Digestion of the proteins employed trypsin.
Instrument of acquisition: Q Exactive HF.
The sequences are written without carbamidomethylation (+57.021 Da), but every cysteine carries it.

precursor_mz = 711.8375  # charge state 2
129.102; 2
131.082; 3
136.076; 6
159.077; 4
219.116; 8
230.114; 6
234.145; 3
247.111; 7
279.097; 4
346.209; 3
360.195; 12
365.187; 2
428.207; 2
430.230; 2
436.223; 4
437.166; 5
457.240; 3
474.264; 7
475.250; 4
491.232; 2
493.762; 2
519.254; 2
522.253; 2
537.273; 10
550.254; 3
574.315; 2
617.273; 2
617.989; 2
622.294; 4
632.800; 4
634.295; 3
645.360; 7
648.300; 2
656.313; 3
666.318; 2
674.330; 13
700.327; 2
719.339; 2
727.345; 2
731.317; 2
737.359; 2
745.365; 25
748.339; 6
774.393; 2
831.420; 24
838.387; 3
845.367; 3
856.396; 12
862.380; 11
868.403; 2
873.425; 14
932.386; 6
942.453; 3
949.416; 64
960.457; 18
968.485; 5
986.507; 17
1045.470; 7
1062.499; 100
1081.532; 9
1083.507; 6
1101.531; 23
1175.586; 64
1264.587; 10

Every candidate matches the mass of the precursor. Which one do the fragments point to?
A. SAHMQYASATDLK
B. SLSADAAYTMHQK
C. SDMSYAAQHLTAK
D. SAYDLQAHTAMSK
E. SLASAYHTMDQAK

The answer is D.

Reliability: 99%
Identified fragments:
- 234.145: y2
- 365.187: y3
- 436.223: y4
- 537.273: y5
- 674.330: y6
- 745.365: y7
- 873.425: y8
- 986.507: y9
- 493.762: y9^2+
- 1101.531: y10
- 1264.587: y11
- 632.800: y11^2+
- 159.077: b2
- 437.166: b4
- 550.254: b5
- 129.102: y1-H2O
- 519.254: y5-H2O
- 656.313: y6-H2O
- 727.345: y7-H2O
- 856.396: y8-NH3
- 428.207: y8-H2O^2+
- 968.485: y9-H2O
- 868.403: b8-H2O
- 131.082: a2
- 522.253: a5
- 136.076: imm(Y)